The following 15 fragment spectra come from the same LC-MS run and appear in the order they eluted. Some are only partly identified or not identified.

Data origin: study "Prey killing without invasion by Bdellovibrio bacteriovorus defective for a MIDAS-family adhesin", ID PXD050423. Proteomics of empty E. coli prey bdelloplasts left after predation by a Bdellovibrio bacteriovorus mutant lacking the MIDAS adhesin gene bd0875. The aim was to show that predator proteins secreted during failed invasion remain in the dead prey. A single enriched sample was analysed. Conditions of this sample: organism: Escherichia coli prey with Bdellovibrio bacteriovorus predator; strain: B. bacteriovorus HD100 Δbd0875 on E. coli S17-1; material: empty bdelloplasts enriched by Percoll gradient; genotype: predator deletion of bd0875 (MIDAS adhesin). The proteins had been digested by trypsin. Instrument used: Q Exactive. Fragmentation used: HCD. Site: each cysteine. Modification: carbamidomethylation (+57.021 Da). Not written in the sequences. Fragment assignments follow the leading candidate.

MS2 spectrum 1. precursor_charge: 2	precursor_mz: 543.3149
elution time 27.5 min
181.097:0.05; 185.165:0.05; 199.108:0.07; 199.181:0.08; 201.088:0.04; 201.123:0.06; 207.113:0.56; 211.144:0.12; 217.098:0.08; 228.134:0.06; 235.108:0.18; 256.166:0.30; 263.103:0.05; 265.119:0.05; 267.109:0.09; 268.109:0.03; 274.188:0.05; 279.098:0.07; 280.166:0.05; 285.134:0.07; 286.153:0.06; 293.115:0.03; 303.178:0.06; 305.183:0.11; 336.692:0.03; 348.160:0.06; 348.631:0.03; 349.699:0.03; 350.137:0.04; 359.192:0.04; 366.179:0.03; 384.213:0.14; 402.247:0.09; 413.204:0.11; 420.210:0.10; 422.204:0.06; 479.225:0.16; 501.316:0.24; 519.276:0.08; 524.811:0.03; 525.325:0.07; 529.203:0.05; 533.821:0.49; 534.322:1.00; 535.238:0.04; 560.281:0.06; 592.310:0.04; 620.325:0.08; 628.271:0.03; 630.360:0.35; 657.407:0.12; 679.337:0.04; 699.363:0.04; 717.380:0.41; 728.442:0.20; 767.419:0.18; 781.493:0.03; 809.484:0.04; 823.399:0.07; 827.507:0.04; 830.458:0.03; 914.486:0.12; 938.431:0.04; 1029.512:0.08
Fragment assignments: 201.12 [y(2)-NH3], 256.17 [b(3)], 305.18 [y(3)], 359.19 [y(7)²⁺], 420.21 [y(4)], 519.28 [y(5)], 620.33 [y(6)], 699.36 [y(7)-H2O], 717.38 [y(7)], 830.46 [y(8)]
Ranked matches:
* AALIPTVDSAK [near certain, 99%]
Modifications: none | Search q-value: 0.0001 | Measured neutral mass: 1084.615 Da | Order taken from the database: A1-L3, S9-K11
Apparently also in the isolation window: AYEAYDFHEVVQR, 3+, precursor 542.92. Ions: 235.11 [b(2)], 303.18 [y(2)], 402.25 [y(3)], 501.32 [y(4)], 630.36 [y(5)], 767.42 [y(6)], 914.49 [y(7)], 1029.51 [y(8)]

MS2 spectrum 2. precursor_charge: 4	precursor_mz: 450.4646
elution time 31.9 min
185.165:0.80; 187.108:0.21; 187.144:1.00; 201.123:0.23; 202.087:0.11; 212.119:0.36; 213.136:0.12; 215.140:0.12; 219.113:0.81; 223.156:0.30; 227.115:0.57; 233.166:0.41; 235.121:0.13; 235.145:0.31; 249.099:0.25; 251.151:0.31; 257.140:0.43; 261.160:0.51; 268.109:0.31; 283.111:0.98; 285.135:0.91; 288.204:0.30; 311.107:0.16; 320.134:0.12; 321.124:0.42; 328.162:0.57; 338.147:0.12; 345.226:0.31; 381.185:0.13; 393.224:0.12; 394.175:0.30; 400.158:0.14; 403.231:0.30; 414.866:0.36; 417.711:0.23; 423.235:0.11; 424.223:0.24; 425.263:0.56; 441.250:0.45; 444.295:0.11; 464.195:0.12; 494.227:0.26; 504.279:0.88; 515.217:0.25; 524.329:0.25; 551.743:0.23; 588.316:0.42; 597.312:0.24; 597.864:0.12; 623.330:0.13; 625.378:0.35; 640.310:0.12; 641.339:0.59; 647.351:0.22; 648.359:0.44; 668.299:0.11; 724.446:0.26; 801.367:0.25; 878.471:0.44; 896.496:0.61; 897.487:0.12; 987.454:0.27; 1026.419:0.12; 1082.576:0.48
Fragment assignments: 185.17 [a(2)], 403.23 [y(3)], 494.23 [y(7)²⁺], 504.28 [y(4)], 551.74 [y(8)²⁺], 623.33 [y(5)-H2O], 641.34 [y(5)], 801.37 [y(6)], 987.45 [y(7)]
Ranked matches:
* LVAEHFDWCHTIDR [very likely, 90%]
Modifications: only the fixed ones | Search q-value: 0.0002 | Measured neutral mass: 1797.829 Da | Order taken from the database: L1-F6, I12-R14

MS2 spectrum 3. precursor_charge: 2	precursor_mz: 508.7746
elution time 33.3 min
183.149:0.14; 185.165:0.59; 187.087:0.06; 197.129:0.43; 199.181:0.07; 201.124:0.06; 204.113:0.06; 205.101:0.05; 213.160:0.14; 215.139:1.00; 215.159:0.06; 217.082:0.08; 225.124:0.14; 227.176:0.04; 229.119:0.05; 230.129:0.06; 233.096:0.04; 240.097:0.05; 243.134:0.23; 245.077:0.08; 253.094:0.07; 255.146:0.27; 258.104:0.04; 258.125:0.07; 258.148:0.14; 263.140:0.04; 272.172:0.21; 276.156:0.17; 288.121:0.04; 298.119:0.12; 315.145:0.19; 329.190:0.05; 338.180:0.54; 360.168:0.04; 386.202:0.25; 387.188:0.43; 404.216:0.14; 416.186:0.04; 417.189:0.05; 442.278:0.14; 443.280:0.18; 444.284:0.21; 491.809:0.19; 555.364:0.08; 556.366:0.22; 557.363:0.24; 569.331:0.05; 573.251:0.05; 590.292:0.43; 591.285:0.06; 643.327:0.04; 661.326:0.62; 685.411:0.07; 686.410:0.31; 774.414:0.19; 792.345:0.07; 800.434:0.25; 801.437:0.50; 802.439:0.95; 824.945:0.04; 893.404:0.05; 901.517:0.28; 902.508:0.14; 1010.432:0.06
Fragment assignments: 215.14 [a(2)], 225.12 [b(2)-H2O], 243.13 [b(2)], 258.15 [y(2)-H2O], 276.16 [y(2)], 386.20 [y(3)-H2O], 387.19 [y(3)-NH3], 404.22 [y(3)], 590.29 [y(4)], 643.33 [y(5)-H2O], 661.33 [y(5)], 774.41 [y(6)]
Ranked matches:
* ELLAWQEK [near certain, 99%]
Modifications: none | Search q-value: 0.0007 | Measured neutral mass: 1015.535 Da | Order taken from the database: E1-L2, E7-K8

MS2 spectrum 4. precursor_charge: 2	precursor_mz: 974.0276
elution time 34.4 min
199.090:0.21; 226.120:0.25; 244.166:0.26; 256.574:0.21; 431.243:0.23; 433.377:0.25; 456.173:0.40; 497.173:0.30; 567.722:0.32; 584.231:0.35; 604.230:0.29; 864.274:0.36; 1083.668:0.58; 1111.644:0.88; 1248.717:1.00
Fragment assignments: 244.17 [y(2)], 456.17 [int(PEND)], 1083.67 [a(11)], 1111.64 [b(11)], 1248.72 [b(12)]
Ranked matches:
* RGFGVPTLIAVHPENDPK [toss-up, 60%]
* something else [toss-up, 40%]
Measured neutral mass: 1946.041 Da

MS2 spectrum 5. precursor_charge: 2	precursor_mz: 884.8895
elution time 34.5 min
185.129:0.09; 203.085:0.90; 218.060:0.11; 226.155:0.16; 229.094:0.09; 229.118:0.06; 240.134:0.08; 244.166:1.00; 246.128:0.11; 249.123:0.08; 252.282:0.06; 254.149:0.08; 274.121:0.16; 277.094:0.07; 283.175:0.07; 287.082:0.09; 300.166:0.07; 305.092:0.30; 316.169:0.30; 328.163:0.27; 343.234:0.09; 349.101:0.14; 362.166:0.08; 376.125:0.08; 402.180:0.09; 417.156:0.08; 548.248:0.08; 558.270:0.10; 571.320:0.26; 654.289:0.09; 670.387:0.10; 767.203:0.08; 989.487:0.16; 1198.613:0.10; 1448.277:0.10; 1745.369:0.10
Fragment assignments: 185.13 [int(AI)], 203.09 [b(2)], 218.06 [int(CG)], 226.16 [y(2)-H2O], 229.09 [int(NN)], 244.17 [y(2)], 246.13 [int(IC-CO)], 274.12 [int(IC)], 287.08 [int(CGS-H2O)], 305.09 [int(CGS)], 316.17 [b(3)], 328.16 [int(VNN)], 343.23 [y(3)], 349.10 [int(CGM)], 402.18 [int(AICG)], 571.32 [y(5)], 670.39 [y(6)], 989.49 [y(9)]
Ranked matches:
* MAICGSCGMMVNNVPK [very likely, 90%]
Modifications: only the fixed ones | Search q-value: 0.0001 | Measured neutral mass: 1767.764 Da | Order taken from the database: M1-A2, C4-C7, G8-M10, P15-K16

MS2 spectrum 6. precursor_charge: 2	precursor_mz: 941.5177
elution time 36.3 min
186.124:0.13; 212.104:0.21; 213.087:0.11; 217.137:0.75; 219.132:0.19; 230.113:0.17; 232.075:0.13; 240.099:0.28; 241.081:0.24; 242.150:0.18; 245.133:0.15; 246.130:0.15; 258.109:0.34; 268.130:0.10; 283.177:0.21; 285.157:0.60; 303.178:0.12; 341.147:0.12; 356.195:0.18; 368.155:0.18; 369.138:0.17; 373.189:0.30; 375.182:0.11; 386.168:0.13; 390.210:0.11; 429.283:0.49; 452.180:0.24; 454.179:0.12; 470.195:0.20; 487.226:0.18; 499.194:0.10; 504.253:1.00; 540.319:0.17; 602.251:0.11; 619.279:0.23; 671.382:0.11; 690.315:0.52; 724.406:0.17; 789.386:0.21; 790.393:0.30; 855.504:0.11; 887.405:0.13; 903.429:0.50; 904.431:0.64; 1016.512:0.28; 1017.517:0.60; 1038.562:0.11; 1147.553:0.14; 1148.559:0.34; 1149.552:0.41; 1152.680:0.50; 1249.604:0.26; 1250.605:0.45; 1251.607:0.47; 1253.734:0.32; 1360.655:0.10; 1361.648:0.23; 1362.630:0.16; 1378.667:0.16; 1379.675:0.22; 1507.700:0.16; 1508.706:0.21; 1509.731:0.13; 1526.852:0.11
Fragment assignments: 268.13 [b(3)-NH3], 285.16 [b(3)], 356.20 [b(4)], 429.28 [y(4)], 499.19 [b(5)-NH3], 540.32 [y(5)-NH3], 671.38 [y(6)], 855.50 [y(8)], 1152.68 [y(11)], 1253.73 [y(12)], 1526.85 [y(14)]
Ranked matches:
* NGLACITPISALNQPGKK [very likely, 90%]
Modifications: only the fixed ones | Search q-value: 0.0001 | Measured neutral mass: 1881.021 Da | Order taken from the database: N1-L3, C5-I6, P8-S10, A11-L12, N13-Q14, P15-K18

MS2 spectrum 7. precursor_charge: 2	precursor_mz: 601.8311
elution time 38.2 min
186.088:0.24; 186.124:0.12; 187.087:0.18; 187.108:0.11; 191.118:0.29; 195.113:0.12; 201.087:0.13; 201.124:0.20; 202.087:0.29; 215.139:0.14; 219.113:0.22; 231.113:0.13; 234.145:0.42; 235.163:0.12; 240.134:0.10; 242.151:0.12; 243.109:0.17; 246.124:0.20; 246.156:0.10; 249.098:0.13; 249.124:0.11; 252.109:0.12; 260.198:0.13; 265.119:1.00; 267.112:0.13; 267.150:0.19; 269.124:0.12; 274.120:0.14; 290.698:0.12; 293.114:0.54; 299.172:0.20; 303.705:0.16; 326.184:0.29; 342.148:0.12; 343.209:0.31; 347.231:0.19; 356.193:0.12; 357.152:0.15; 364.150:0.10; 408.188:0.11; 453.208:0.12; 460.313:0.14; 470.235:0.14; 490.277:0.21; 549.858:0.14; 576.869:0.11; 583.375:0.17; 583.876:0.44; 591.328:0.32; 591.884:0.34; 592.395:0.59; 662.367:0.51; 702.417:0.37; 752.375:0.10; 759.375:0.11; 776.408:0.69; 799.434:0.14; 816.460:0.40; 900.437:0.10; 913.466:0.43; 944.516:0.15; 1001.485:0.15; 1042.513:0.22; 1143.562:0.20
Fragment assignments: 201.12 [b(2)], 234.15 [y(2)], 347.23 [y(3)], 460.31 [y(4)], 702.42 [y(7)], 799.43 [y(8)-NH3], 816.46 [y(8)]
Ranked matches:
* LSWNGGQLISK [very likely, 90%]
Modifications: none | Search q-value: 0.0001 | Measured neutral mass: 1201.648 Da | Order taken from the database: L1-S2, G5-Q7, S10-K11

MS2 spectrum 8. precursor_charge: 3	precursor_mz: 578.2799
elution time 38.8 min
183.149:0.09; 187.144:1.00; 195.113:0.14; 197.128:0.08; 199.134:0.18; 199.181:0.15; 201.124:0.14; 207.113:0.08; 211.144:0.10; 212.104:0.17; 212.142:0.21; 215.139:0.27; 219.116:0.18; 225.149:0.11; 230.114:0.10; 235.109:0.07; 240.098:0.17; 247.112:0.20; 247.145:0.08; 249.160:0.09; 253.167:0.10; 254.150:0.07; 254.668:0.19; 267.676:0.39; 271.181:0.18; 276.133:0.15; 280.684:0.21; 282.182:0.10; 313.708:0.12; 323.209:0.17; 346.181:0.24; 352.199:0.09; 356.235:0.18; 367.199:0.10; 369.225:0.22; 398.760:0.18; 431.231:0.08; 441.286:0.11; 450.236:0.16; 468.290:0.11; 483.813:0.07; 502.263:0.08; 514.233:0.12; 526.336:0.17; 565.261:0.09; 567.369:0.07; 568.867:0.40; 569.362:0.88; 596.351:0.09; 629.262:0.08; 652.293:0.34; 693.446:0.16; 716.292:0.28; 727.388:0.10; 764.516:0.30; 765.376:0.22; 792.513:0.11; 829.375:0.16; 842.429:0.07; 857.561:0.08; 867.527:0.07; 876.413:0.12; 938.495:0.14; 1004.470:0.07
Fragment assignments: 187.14 [a(2)], 197.13 [b(2)-H2O], 215.14 [b(2)], 367.20 [y(3)], 450.24 [y(4)-CH4SO], 502.26 [b(5)-H2O], 514.23 [y(4)], 565.26 [y(5)-CH4SO], 629.26 [y(5)], 652.29 [y(6)-CH4SO], 716.29 [y(6)], 765.38 [y(7)-CH4SO], 829.38 [y(7)]
Ranked matches:
* TIASFQQQLSDM[Oxidation]GYK [very likely, 90%]
Modifications: oxidation on M12 | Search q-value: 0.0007 | Measured neutral mass: 1731.818 Da | Order taken from the database: T1-I2, A3-Q8, G13-K15

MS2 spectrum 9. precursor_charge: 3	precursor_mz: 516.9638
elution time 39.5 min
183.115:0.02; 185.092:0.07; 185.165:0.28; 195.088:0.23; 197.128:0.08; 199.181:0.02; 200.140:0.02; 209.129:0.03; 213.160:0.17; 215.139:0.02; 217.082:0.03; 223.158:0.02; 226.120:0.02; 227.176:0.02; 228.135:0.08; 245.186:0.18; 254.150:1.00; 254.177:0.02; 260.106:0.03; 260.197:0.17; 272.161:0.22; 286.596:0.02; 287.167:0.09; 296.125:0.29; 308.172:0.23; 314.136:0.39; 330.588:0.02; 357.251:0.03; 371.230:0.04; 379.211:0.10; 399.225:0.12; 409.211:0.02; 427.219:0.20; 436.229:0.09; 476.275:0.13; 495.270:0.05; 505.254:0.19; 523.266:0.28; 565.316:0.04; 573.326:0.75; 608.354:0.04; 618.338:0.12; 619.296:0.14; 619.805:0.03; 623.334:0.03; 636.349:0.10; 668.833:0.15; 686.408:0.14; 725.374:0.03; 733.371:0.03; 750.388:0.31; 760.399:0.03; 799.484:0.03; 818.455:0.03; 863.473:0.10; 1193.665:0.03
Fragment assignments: 185.09 [int(PS)], 195.09 [b(2)], 199.18 [int(LL-CO)], 200.14 [int(IN-CO)], 217.08 [int(SE)], 227.18 [int(LL)], 228.14 [int(IN)], 260.20 [y(2)], 287.17 [y(5)²⁺], 296.13 [int(PSE-H2O)], 308.17 [b(3)], 314.14 [int(PSE)], 371.23 [y(3)-H2O], 379.21 [b(4)], 427.22 [int(LPSE)], 436.23 [b(5)], 476.28 [y(4)], 495.27 [a(6)], 505.25 [b(6)-H2O], 523.27 [b(6)], 573.33 [y(5)], 608.35 [a(7)], 618.34 [b(7)-H2O], 636.35 [b(7)], 686.41 [y(6)], 733.37 [b(8)-NH3], 750.39 [b(8)], 799.48 [y(7)], 863.47 [b(9)]
Ranked matches:
* GHIAGSINLLPSEIK [near certain, 99%]
Modifications: none | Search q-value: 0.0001 | Measured neutral mass: 1547.870 Da | Order taken from the database: G1-H2, S12-E13, I14-K15

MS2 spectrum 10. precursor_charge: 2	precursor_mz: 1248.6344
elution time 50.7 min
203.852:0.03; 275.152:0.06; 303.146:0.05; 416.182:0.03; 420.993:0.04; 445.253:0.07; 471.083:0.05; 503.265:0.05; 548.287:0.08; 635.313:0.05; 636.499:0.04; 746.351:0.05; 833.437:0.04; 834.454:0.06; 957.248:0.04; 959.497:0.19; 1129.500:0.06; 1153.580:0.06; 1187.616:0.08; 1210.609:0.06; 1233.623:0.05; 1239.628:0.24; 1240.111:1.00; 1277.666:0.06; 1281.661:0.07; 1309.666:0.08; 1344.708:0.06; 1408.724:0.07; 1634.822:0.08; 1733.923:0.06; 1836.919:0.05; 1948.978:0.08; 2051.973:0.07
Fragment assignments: 303.15 [b(2)-NH3], 416.18 [int(ASEQ)], 445.25 [y(4)], 548.29 [b(4)], 635.31 [b(5)], 746.35 [b(6)-NH3], 959.50 [y(9)], 1153.58 [b(9)], 1187.62 [y(11)], 1210.61 [b(10)], 1239.63 [p-H2O²⁺], 1240.11 [p-NH3²⁺], 1281.66 [a(11)], 1309.67 [b(11)], 1408.72 [b(12)], 1634.82 [y(15)], 1733.92 [y(16)], 1948.98 [y(18)], 2051.97 [b(18)]
Ranked matches:
* RYVESQVYQGVVENLASEQAAR [very likely, 90%]
Modifications: none | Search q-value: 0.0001 | Measured neutral mass: 2495.254 Da | Order taken from the database: R1-E4, Y8-Q9, N14-E18, Q19-R22

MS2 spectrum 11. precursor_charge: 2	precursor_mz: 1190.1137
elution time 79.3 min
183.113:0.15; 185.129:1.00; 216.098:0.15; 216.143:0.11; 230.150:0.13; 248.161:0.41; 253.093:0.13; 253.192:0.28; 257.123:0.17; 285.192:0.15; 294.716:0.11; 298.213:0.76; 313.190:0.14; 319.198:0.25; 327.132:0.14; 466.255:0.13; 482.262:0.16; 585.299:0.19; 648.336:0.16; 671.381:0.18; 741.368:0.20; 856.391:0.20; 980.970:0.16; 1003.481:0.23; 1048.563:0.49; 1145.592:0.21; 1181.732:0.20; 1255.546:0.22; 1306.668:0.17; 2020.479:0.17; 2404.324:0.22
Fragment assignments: 185.13 [b(2)], 216.10 [int(QS)], 230.15 [y(2)-H2O], 248.16 [y(2)], 253.09 [int(DH)], 257.12 [int(AGQ)], 298.21 [b(3)], 319.20 [y(3)], 482.26 [y(4)], 1003.48 [y(9)], 1145.59 [y(22)-H2O²⁺], 1255.55 [y(11)]
Ranked matches:
* ALLAGQSGISLIDHFDTSAYATK [very likely, 90%]
Modifications: none | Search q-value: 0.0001 | Measured neutral mass: 2378.213 Da | Order taken from the database: A1-L2, A4-I12, D13-H14, F15-A19, T22-K23

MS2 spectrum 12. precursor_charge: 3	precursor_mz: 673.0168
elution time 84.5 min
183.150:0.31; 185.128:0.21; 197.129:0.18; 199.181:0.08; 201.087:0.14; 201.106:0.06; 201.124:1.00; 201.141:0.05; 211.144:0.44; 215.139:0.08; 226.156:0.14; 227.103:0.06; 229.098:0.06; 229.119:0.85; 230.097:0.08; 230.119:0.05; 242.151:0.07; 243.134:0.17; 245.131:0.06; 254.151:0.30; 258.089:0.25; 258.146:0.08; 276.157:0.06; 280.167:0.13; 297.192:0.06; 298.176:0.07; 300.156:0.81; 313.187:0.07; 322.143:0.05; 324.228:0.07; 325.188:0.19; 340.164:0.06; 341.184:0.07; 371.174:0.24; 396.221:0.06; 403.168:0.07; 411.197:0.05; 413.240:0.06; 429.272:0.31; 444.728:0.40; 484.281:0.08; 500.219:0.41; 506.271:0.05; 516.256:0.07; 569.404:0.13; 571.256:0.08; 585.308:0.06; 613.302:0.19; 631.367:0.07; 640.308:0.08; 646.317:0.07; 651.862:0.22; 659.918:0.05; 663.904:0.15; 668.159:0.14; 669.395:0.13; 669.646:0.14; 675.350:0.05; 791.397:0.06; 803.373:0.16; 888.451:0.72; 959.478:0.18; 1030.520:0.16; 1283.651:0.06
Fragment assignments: 185.13 [int(LA)], 201.12 [a(2)], 215.14 [int(LE-CO)], 229.12 [b(2)], 230.10 [int(PC-CO)], 242.15 [int(VAA)], 243.13 [int(LE)], 254.15 [int(PGV)], 258.09 [int(PC)], 258.15 [y(2)-H2O], 276.16 [y(2)], 300.16 [b(3)], 322.14 [int(AYS)], 325.19 [int(PGVA)], 341.18 [int(SPGV)], 371.17 [int(PCL)], 403.17 [int(CLE)], 413.24 [b(4)], 444.73 [y(7)²⁺], 484.28 [b(5)], 500.22 [int(PCLE)], 585.31 [y(11)-NH3²⁺], 613.30 [int(PCLEI)], 631.37 [y(5)], 791.40 [y(6)], 888.45 [b(9)], 959.48 [y(8)], 1030.52 [y(9)], 1283.65 [y(12)]
Ranked matches:
* DLALAYSPGVAAPCLEIEK [near certain, 99%]
Modifications: only the fixed ones | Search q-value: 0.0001 | Measured neutral mass: 2016.029 Da | Order taken from the database: D1-L2, Y6-S7, P8-G9, L15-I17, E18-K19

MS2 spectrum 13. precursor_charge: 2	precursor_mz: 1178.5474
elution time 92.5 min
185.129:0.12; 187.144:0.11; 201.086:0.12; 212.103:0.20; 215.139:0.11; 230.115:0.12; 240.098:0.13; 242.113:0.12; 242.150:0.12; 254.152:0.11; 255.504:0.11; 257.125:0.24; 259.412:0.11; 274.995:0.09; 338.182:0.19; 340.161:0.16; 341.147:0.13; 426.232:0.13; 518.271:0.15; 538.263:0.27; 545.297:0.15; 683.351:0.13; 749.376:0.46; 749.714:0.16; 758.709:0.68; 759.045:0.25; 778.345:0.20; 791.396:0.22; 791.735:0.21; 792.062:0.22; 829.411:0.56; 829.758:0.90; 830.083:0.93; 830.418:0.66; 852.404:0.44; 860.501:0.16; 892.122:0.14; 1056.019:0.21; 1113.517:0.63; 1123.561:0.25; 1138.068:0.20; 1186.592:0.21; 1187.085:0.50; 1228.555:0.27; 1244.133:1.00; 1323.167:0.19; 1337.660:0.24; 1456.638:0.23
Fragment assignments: 242.11 [b(3)-H2O], 338.18 [y(2)], 538.26 [y(4)], 683.35 [b(7)-H2O], 829.41 [b(8)], 852.40 [y(6)], 1113.52 [y(8)], 1228.56 [y(9)], 1456.64 [y(11)]
Ranked matches:
* TSAEALQQAIDDNFWQAEYR [very likely, 90%]
Modifications: none | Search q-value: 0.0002 | Measured neutral mass: 2355.080 Da | Order taken from the database: T1-Q8, I10-D11, N13-F14, W15-Q16, A17-E18, Y19-R20

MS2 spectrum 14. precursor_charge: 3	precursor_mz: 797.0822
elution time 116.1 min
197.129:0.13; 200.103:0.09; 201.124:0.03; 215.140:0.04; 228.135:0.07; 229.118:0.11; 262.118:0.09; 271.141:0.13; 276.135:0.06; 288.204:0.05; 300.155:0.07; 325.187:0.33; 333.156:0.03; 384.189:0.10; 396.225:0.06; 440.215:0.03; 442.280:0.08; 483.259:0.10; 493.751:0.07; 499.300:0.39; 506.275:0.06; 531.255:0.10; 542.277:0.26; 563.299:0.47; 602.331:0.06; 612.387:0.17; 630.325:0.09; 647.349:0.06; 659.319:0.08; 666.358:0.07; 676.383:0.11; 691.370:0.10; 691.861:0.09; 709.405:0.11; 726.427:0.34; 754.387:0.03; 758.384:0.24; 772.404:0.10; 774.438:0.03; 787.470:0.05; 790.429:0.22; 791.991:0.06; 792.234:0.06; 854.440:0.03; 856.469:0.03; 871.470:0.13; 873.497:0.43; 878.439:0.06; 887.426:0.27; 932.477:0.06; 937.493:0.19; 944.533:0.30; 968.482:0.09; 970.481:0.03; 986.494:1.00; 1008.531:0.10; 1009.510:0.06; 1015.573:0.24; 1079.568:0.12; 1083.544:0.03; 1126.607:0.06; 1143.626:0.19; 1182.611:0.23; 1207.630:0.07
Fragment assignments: 197.13 [b(2)], 200.10 [int(QA)], 201.12 [int(LD-CO)], 228.14 [int(VQ)], 229.12 [int(LD)], 262.12 [int(FN)], 271.14 [int(QAA)], 276.14 [int(QF)], 288.20 [y(2)], 325.19 [int(PVQ)], 333.16 [int(AFN)], 384.19 [int(PGTQ)], 396.23 [int(PVQA)], 440.22 [int(DPVQ)], 442.28 [y(4)-CH4SO], 483.26 [b(5)], 499.30 [y(5)-CH4SO], 506.28 [y(4)], 531.26 [int(PGTQF)], 563.30 [y(5)], 602.33 [a(6)], 612.39 [y(6)-CH4SO], 630.33 [b(6)], 659.32 [int(PGTQFQ)], 676.38 [y(6)], 726.43 [y(7)-CH4SO], 758.38 [b(7)], 790.43 [y(7)], 854.44 [b(8)-NH3], 871.47 [b(8)], 873.50 [y(8)-CH4SO], 937.49 [y(8)], 944.53 [y(9)-CH4SO], 968.48 [b(9)-H2O], 986.49 [b(9)], 1008.53 [y(9)], 1009.51 [y(18)-NH3²⁺], 1015.57 [y(10)-CH4SO], 1079.57 [y(10)], 1083.54 [b(10)], 1143.63 [y(11)-CH4SO], 1182.61 [b(11)], 1207.63 [y(11)]
Ranked matches:
* VPGTQFQLDPVQAAFNIGAM[Oxidation]IR [near certain, 98%]
Modifications: oxidation on M20 | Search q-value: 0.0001 | Measured neutral mass: 2388.225 Da | Order taken from the database: V1-P2, G3-Q5, A19-M20, I21-R22

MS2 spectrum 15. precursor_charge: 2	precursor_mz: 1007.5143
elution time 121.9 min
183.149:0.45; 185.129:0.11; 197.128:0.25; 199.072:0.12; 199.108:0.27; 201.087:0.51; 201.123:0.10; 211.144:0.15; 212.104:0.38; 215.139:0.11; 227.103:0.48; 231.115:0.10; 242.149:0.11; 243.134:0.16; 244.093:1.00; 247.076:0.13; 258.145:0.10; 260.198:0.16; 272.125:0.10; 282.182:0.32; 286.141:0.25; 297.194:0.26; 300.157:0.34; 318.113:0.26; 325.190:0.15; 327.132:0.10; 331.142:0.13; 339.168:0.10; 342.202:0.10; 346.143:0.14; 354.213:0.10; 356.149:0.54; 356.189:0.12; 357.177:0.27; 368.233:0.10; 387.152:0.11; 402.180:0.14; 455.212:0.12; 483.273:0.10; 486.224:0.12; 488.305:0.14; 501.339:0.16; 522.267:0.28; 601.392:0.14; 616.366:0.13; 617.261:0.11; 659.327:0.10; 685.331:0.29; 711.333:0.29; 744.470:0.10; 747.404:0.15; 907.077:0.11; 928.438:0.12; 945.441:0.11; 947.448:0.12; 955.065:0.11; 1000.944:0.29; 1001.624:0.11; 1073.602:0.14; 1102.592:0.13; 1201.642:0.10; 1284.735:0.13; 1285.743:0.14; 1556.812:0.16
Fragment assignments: 244.09 [b(3)], 258.15 [y(2)-NH3], 339.17 [b(4)-H2O], 357.18 [b(4)], 501.34 [y(4)], 616.37 [y(5)], 747.40 [y(6)], 1102.59 [y(9)], 1556.81 [y(13)]
Ranked matches:
* DGALTPEEVQQVMDLLQK [very likely, 90%]
Modifications: none | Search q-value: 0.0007 | Measured neutral mass: 2013.014 Da | Order taken from the database: D1-A3, P6-V9, Q10-V12, L15-K18